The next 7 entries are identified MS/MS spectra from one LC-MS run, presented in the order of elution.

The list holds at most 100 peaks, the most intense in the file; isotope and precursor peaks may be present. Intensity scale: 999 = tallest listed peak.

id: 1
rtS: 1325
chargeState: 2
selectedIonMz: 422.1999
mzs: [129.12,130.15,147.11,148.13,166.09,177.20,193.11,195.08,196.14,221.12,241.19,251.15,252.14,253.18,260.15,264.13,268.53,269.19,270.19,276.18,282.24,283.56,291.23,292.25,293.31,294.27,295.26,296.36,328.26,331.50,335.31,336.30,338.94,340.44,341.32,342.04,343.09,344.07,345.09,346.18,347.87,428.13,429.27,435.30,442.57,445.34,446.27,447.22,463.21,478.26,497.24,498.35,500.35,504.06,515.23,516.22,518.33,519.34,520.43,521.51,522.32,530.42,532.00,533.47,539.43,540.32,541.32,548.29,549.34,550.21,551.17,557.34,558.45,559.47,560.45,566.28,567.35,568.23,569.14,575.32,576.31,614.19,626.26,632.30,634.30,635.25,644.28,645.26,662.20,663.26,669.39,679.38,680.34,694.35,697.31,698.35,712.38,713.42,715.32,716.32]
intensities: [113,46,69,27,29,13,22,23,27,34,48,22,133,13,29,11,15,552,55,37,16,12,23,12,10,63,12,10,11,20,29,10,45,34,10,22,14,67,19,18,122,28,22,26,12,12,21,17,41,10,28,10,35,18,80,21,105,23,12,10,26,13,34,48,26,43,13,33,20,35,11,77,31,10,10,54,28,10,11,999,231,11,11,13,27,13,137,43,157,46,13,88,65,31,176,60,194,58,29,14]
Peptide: MHGHSFK (0.99)
Chemical formula: C37H54N12O9S
Mass error: -0.6 ppm
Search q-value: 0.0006
Measured neutral mass: 842.385 Da
Residues the ladder does not order: none
Assignments:
129.12 y1-H2O
147.11 y1
241.19 a2
251.15 b2-H2O
252.14 b2-NH3
269.19 b2
294.27 y2
347.87 y6-H2O(2+)
463.21 b4
500.35 y4-H2O
518.33 y4
519.34 y4 13C
550.21 b5
551.17 b5 13C
557.34 y5-H2O
558.45 y5-H2O 13C
575.32 y5
576.31 y5 13C
679.38 b6-H2O
694.35 y6-H2O
697.31 b6
698.35 b6 13C
712.38 y6
713.42 y6 13C

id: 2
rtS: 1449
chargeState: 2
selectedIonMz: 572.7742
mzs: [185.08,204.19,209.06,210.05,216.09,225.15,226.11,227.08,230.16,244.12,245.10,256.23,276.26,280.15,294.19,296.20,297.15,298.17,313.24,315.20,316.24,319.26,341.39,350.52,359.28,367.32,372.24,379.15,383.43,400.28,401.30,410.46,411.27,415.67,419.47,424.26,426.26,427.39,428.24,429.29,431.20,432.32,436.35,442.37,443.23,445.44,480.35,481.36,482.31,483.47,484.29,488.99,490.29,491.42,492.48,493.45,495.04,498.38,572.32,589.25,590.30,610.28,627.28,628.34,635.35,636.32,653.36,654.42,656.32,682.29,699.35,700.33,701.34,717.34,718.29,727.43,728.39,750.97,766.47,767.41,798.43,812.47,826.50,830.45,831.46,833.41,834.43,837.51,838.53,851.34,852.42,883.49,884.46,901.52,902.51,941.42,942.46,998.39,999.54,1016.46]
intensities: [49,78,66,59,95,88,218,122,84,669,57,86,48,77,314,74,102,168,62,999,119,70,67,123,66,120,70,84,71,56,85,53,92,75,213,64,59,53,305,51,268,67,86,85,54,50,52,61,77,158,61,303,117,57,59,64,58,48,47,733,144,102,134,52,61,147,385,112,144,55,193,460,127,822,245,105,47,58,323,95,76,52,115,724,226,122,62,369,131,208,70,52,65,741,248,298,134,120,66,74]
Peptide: NEALQASHM(+15.99)K (0.99)
Chemical formula: C46H77N15O17S
Mass error: -0.4 ppm
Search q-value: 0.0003
Organism: Bdellovibrio bacteriovorus
Measured neutral mass: 1143.534 Da
Residues the ladder does not order: N1-E2
Assignments:
216.09 a2
226.11 b2-H2O
244.12 b2
276.26 y2-H2O
294.19 y2
297.15 b3-H2O
298.17 b3-NH3
315.20 b3
400.28 a4
411.27 b4-NH3
428.24 b4
429.29 b4 13C
431.20 y3
432.32 y3 13C
589.25 y5
590.30 y5 13C
610.28 b6-NH3
627.28 b6
628.34 b6 13C
699.35 y6-H2O
700.33 y6-NH3
701.34 y6-NH3 13C
717.34 y6
718.29 y6 13C
812.47 y7-H2O
830.45 y7
831.46 y7 13C
833.41 b8-H2O
851.34 b8
852.42 b8 13C
883.49 y8-H2O
884.46 y8-NH3
901.52 y8
902.51 y8 13C
998.39 b9
999.54 b9 13C

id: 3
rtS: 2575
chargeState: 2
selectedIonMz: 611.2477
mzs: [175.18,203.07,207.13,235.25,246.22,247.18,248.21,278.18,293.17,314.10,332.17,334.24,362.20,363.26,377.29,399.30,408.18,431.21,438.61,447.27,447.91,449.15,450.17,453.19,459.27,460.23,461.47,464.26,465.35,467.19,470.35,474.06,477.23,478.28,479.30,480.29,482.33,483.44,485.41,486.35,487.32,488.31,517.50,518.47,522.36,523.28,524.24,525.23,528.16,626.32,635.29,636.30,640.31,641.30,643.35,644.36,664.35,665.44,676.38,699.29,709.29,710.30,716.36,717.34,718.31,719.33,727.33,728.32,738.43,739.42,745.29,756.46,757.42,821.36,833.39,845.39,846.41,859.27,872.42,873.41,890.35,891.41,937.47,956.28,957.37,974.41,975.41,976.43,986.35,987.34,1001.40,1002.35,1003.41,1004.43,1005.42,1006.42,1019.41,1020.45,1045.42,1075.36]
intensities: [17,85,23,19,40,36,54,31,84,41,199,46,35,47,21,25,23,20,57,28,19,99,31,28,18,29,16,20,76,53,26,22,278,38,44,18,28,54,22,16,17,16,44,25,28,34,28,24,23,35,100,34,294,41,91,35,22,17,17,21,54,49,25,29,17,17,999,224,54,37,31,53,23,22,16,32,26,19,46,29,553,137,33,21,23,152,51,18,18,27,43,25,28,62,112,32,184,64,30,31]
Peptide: SDEYSYNDTK (0.99)
Chemical formula: C51H72N12O23
Mass error: -2.0 ppm
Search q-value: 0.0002
Measured neutral mass: 1220.481 Da
Residues the ladder does not order: S1-D2
Assignments:
203.07 b2
248.21 y2
314.10 b3-H2O
332.17 b3
363.26 y3
460.23 y4-NH3
467.19 a4
477.23 y4
478.28 y4 13C
640.31 y5
641.30 y5 13C
709.29 y6-H2O
727.33 y6
728.32 y6 13C
745.29 b6
859.27 b7
872.42 y7-H2O
890.35 y7
891.41 y7 13C
956.28 b8-H2O
957.37 b8-NH3
974.41 b8
975.41 b8 13C
1001.40 y8-H2O
1019.41 y8
1020.45 y8 13C
1075.36 b9

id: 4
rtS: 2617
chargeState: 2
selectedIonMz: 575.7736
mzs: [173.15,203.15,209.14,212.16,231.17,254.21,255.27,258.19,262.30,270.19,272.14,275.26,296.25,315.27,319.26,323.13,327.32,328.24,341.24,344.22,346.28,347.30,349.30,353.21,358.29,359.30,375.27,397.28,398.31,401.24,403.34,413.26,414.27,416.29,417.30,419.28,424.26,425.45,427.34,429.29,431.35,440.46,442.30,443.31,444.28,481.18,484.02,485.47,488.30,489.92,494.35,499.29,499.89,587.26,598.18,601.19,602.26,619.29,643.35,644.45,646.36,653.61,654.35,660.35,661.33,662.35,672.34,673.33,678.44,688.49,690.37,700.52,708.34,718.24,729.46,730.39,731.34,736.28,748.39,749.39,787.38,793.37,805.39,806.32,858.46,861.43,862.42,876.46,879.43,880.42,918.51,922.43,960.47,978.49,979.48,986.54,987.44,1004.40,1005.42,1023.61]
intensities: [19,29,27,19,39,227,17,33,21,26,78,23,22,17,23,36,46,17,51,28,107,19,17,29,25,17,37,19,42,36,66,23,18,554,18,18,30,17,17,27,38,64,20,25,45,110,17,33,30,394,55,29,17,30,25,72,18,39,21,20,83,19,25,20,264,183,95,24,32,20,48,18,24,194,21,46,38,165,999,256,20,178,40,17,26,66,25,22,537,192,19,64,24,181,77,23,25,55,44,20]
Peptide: ATVMSEADAQK (0.99)
Chemical formula: C46H79N13O19S
Mass error: -0.8 ppm
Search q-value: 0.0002
Organism: Bdellovibrio bacteriovorus
Measured neutral mass: 1149.533 Da
Residues the ladder does not order: A1-T2
Assignments:
254.21 b3-H2O
272.14 b3
275.26 y2
346.28 y3
375.27 a4
443.31 y4-H2O
444.28 y4-NH3
489.92 y9(2+)
619.29 b6
643.35 y6-H2O
661.33 y6
672.34 b7-H2O
673.33 b7-H2O 13C
690.37 b7
730.39 y7-H2O
748.39 y7
749.39 y7 13C
805.39 b8
806.32 b8 13C
858.46 b9-H2O
861.43 y8-H2O
876.46 b9
879.43 y8
880.42 y8 13C
960.47 y9-H2O
978.49 y9
979.48 y9 13C
986.54 b10-H2O
987.44 b10-NH3
1004.40 b10
1005.42 b10 13C

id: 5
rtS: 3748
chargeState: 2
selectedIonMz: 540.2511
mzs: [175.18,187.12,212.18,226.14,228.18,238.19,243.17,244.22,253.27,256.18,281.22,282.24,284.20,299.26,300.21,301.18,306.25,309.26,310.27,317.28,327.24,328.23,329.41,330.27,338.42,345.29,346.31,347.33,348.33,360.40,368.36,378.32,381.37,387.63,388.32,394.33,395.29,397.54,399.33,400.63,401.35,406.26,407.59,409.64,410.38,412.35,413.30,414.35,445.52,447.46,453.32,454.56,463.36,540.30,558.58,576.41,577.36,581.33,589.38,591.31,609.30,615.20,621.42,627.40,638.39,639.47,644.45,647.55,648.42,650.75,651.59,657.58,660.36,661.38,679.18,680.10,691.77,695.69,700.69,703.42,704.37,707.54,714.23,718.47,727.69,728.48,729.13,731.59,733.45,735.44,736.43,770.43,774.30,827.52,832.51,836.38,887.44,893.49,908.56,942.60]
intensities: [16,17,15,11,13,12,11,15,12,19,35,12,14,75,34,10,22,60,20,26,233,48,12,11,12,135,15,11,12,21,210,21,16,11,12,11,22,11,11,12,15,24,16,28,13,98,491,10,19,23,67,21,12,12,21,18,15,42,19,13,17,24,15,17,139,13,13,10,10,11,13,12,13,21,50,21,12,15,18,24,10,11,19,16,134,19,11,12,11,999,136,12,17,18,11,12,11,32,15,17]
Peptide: ADGTPGQFMR (0.99)
Chemical formula: C45H70N14O15S
Mass error: +1.0 ppm
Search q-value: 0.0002
Organism: Bdellovibrio bacteriovorus
Measured neutral mass: 1078.488 Da
Residues the ladder does not order: A1-D2, G3-T4, M9-R10
Assignments:
306.25 y2
317.28 a4
327.24 b4-H2O
345.29 b4
368.36 y6(2+)
447.46 y8(2+)
453.32 y3
581.33 y4
638.39 y5
639.47 y5 13C
735.44 y6
736.43 y6 13C
893.49 y8

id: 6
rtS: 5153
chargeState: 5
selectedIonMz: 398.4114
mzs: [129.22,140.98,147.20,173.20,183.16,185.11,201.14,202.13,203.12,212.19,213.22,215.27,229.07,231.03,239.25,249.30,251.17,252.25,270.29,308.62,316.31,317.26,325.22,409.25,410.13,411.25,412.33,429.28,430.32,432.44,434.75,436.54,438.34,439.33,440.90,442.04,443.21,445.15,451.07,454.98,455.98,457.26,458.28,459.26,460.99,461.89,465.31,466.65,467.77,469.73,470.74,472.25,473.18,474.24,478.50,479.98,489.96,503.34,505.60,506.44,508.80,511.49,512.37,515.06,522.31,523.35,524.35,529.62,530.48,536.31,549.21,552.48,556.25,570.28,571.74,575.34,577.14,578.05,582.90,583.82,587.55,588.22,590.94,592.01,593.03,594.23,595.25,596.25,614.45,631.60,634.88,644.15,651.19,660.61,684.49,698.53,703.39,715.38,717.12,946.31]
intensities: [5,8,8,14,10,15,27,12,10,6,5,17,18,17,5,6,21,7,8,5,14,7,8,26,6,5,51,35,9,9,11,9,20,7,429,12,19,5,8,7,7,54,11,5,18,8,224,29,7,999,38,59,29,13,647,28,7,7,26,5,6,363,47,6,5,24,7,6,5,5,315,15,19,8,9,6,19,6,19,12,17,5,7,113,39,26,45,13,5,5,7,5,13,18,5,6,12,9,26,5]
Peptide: IDDIVLHHVEIEHGSFK (0.99)
Chemical formula: C90H138N24O27
Mass error: +2.2 ppm
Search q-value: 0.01
Organism: Bdellovibrio bacteriovorus
Measured neutral mass: 1987.021 Da
Residues the ladder does not order: I1-D3, V9-E10, I11-H13, G14-K17
Assignments:
201.14 a2
409.25 y7(2+)
438.34 y4
439.33 y4 13C
440.90 y11(3+)
457.26 b4
458.28 b4 13C
478.50 y12(3+)
511.49 y13(3+)
523.35 y9(2+)
549.21 y14(3+)
592.01 y10(2+)
717.12 y12(2+)

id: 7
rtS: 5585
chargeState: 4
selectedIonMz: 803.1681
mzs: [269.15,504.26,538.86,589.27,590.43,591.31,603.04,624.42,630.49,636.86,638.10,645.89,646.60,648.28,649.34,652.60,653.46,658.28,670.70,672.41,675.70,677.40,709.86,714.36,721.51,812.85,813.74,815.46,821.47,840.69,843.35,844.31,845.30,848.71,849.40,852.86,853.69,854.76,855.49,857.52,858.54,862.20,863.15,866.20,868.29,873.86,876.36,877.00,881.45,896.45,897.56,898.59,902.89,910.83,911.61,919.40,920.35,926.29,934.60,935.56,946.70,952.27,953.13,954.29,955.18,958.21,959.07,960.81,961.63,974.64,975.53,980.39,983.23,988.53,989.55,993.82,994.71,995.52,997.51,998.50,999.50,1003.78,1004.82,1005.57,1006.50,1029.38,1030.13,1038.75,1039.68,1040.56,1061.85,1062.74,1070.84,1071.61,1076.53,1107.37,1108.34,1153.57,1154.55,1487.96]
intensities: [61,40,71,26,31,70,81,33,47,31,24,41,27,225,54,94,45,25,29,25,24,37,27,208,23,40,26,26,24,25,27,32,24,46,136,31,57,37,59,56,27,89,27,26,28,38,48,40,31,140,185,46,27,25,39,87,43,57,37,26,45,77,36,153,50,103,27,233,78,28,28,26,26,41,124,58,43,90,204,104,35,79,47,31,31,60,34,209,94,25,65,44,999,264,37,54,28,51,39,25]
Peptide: NIQVNHEVAAQVIAHPVVHGVTFTGSSQGGR (0.99)
Chemical formula: C139H221N45O43
Mass error: -1.8 ppm
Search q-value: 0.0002
Organism: Bdellovibrio bacteriovorus
Measured neutral mass: 3208.643 Da
Residues the ladder does not order: N1-V4, N5-V8, H15-V18, G20-V21, F23-T24, S27-R31
Assignments:
504.26 y5
591.31 y6
603.04 b11(2+)
648.28 y7
649.34 y7 13C
652.60 b12(2+)
862.20 y17(2+)
896.45 y9
897.56 y18(2+)
919.40 y27(3+)
934.60 b8
935.56 b8 13C
954.29 y19(2+)
960.81 b18(2+)
997.51 y10
998.50 y10 13C
1005.57 b9
1076.53 b10
1153.57 y12
1154.55 y12 13C
1487.96 b14

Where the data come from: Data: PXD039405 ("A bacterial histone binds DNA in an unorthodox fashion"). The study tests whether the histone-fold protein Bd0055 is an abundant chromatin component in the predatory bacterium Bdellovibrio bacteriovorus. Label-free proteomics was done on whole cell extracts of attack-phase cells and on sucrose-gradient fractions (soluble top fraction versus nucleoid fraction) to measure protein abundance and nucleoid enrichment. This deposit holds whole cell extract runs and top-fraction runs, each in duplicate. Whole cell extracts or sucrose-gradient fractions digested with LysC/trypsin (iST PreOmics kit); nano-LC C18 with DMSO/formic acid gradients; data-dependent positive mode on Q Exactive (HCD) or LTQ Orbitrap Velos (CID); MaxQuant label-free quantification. Protease used: trypsin. Fragmentation by CID. Expect fragment mass errors of up to 0.5 m/z.